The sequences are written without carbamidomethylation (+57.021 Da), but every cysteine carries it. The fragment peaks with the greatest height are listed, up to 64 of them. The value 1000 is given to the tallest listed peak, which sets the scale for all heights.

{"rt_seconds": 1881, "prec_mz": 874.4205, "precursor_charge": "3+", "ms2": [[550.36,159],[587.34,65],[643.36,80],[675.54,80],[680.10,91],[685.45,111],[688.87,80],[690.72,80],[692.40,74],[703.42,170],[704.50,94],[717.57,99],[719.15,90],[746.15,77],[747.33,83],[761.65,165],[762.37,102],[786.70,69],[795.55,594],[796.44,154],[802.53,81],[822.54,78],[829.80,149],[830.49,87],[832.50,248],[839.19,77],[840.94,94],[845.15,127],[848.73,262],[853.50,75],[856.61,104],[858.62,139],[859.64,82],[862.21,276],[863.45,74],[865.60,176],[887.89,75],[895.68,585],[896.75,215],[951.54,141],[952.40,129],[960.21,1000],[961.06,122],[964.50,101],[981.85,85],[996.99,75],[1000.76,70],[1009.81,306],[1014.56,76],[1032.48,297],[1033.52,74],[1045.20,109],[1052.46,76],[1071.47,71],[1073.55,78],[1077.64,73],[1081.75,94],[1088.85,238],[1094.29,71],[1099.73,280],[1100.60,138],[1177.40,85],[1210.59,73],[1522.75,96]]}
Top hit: VSCVSAVETVNDNM[Oxidation]PDGIDAAILSK
Estimated confidence: fairly confident
Modified residues: oxidation on M14
Precursor mass error: +1.4 ppm
Bond coverage: 10 of 24
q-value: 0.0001
Neutral mass: 2620.240 Da
Order taken from the database: V1-V4, N11-M14, P15-G17, D19-K25
Annotated peaks: 550.36: y11^2 | 685.45: b7-H2O | 703.42: b7 | 704.50: b7 M+1 | 717.57: y7 | 795.55: y15^2 | 830.49: y8 | 832.50: b8 | 845.15: y16^2 | 895.68: y17^2 | 960.21: y18^2 | 1000.76: y19-H2O^2 | 1009.81: y19^2 | 1014.56: b10-H2O | 1032.48: b10 | 1033.52: b10 M+1 | 1045.20: y20^2 | 1081.75: b21^2 or y11-H2O | 1088.85: y21^2 | 1099.73: y11 | 1100.60: y11 M+1 | 1522.75: b14

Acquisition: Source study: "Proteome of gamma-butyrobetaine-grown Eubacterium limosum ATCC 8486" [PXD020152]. The sample derives from Eubacterium limosum. Recorded for this sample: strain: ATCC 8486; genome: CP019962.1; material: cells; treatment: gamma-butyrobetaine as growth substrate; dose: 50 mM; medium: defined anaerobic low salt medium. The proteins had been digested by trypsin. Run on Orbitrap Fusion. Expect fragment mass errors of up to 0.5 m/z.